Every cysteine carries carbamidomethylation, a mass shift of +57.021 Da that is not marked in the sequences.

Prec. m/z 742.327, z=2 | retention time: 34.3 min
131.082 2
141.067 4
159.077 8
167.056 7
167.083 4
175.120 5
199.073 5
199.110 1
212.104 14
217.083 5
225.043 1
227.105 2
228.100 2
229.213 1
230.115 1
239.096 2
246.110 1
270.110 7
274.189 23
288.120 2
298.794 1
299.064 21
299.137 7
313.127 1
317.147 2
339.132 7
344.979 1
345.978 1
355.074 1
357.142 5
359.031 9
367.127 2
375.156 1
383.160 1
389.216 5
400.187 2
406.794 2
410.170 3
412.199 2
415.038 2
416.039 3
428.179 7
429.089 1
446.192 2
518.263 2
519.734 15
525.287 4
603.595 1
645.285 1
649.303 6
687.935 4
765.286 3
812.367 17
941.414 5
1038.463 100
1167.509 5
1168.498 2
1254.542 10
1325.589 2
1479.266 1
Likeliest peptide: ASASEPEYMEDVR - high, 99%
Molecular formula: C61H94N16O25S
Explained intensity: 74%
Protein: Mitofusin-1 (MFN1, Q8IWA4)
Position in protein: 241-253
Observed mass: 1482.639 Da
Residues whose order the peaks leave open: A1-S2
Ion assignments:
m/z 175.12: y1
m/z 274.19: y2
m/z 389.22: y3
m/z 518.26: y4
m/z 649.30: y5
m/z 812.37: y6
m/z 941.41: y7
m/z 1038.46: y8
m/z 519.73: y8^2
m/z 1167.51: y9
m/z 1254.54: y10
m/z 1325.59: y11
m/z 159.08: b2
m/z 230.12: b3
m/z 317.15: b4
m/z 446.19: b5
m/z 141.07: b2-18
m/z 212.10: b3-18
m/z 299.14: b4-18
m/z 428.18: b5-18
m/z 131.08: a2
m/z 199.07: SE-18 internal
m/z 199.11: EP-28 internal
m/z 217.08: SE internal
m/z 227.11: EP internal
m/z 228.10: SAS-18 internal
m/z 246.11: SAS internal
m/z 270.11: ASE-18 internal
m/z 288.12: ASE internal
m/z 375.16: SASE internal
m/z 765.29: PEYMED internal

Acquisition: The sample was sourced from Homo sapiens. Fragmentation was done with HCD.